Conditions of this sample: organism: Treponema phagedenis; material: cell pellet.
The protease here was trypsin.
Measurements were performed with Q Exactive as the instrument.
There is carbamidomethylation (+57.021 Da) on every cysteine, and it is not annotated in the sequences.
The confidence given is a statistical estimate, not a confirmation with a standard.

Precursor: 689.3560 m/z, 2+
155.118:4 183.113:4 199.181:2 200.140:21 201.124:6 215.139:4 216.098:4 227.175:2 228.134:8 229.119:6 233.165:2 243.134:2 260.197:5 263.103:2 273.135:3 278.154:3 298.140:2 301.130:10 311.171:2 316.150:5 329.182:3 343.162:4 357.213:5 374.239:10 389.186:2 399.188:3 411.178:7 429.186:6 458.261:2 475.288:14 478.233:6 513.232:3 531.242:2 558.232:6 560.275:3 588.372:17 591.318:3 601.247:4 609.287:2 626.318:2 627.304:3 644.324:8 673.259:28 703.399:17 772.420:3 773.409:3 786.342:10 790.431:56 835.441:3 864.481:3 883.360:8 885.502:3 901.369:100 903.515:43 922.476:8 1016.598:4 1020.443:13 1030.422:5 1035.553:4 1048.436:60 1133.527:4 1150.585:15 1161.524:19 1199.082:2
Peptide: NIDLSMLIAEMK (90%)
Formula: C59H104N14O19S2
Monoisotopic mass: 1376.7044 Da
Precursor error: -5.0 ppm
Share of listed intensity explained: 12%
Cleavages seen: 7 of 11
Protein match: Hydrolase, TatD family (FUT82_12840, A0A0B7GZX3)
Protein positions: 16-27
Precursor neutral mass: 1376.697 Da
Order not fixed by the main ion series: N1-I2, M6-L7, A9-E10, M11-K12
Interpreted peaks: a2+ (200.140); y10+ (1150.585); y8+ (922.476); b2+ (228.134); y4+ (478.233); b3+ (343.162); y9+ (1035.553); y7+ (835.441); y5+ (591.318); y2+ (278.154); y3-H2O+ (389.186)
Probably co-isolated: HYQEDLDFLLSDLTNLK, 3+, precursor 688.68. Ions: y2+ (260.197); b2+ (301.130); y3+ (374.239); b3+ (429.186); y4+ (475.288); b4+ (558.232); y5+ (588.372); b5+ (673.259); y6+ (703.399); b6+ (786.342); y7+ (790.431); b7+ (901.369); y8+ (903.515); y9+ (1016.598); b8+ (1048.436); b9+ (1161.524)